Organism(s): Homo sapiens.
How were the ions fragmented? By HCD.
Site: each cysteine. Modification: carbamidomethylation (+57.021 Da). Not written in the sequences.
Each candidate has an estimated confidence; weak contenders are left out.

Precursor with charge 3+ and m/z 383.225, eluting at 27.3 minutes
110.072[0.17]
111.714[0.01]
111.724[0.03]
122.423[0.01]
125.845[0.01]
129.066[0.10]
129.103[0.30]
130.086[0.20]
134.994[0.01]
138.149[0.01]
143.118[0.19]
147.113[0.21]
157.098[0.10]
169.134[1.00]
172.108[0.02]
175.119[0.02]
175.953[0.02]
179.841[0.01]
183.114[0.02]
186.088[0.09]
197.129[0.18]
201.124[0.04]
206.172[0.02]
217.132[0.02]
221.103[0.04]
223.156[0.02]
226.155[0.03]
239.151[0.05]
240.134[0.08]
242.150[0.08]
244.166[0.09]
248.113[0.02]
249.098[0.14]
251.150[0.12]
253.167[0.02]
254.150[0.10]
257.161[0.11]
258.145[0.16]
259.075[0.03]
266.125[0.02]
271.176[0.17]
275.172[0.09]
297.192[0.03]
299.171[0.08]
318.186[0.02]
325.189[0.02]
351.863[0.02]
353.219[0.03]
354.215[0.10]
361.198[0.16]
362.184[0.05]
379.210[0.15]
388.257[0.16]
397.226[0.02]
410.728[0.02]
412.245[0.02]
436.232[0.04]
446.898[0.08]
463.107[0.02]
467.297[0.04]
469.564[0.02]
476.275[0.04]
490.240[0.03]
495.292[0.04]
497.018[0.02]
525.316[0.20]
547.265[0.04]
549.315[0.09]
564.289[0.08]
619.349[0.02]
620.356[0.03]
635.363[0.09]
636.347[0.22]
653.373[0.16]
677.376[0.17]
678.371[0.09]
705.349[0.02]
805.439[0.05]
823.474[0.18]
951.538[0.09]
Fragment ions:
m/z 169.134: a2
m/z 129.103: y1-H2O
m/z 636.347: y5-NH3
m/z 147.113: y1
m/z 130.086: y1-NH3
m/z 525.316: y4
m/z 823.474: y7
m/z 197.129: b2
m/z 110.072: immonium H
m/z 388.257: y3
m/z 653.373: y5
m/z 258.145: y2-NH3
m/z 379.210: internal-IQH
m/z 251.150: internal-HL
m/z 257.161: y2-H2O
m/z 129.066: internal-GA
m/z 157.098: internal-VG
m/z 254.150: b3
m/z 275.172: y2
m/z 186.088: internal-GAG
m/z 951.538: y9
m/z 299.171: internal-GIQ
m/z 242.150: internal-IQ
m/z 467.297: a6
m/z 476.275: y9²⁺
m/z 495.292: b6
m/z 436.232: internal-GIQH
m/z 226.155: a3
m/z 297.192: a4
m/z 223.156: internal-HL-CO
m/z 412.245: y7²⁺
m/z 325.189: b4
m/z 266.125: internal-QH
Interpretation: PVGAGIQHLQK
Conf.: 99%
Molecular formula: C51H86N16O14
Monoisotopic mass: 1146.6509 Da
Bonds covered: 8 of 10
From protein: Protein PIMREG (PIMREG, Q9BSJ6)
Taxon: Homo sapiens
Order not shown by the fragments: P1-V2, G5-I6